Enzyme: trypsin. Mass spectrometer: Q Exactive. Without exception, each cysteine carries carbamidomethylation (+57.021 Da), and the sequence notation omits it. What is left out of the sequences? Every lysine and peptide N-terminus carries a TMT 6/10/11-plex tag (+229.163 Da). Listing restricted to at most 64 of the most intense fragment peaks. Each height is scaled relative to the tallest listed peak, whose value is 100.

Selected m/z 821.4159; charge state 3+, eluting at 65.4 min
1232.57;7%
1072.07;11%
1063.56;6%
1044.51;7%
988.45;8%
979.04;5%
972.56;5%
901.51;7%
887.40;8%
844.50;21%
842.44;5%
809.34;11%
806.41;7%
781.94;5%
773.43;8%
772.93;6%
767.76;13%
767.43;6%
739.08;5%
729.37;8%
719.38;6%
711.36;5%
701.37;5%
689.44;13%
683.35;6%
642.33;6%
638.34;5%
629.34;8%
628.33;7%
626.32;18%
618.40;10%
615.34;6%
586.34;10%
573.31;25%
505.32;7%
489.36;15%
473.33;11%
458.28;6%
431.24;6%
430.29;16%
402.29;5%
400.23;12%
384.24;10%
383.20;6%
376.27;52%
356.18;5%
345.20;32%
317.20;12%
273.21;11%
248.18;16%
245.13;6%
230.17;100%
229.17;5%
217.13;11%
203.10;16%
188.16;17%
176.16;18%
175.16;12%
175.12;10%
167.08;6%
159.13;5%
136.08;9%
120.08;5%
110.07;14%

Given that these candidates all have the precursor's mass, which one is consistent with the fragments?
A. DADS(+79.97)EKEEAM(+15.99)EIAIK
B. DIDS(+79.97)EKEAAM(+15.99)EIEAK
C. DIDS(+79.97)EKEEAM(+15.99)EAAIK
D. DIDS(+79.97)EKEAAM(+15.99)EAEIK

Option D: DIDS(+79.97)EKEAAM(+15.99)EAEIK.

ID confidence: 99%
Interpreted peaks:
  230.17 intact tag
  317.20 a1
  345.20 b1
  376.27 y1
  430.29 a2
  458.28 b2
  489.36 y2
  573.31 b3
  618.40 y3
  629.34 b7-H3PO4 2+
  642.33 b4-H3PO4
  689.44 y4
  887.40 b11 2+
  901.51 y6-CH4SO
  972.56 y7-CH4SO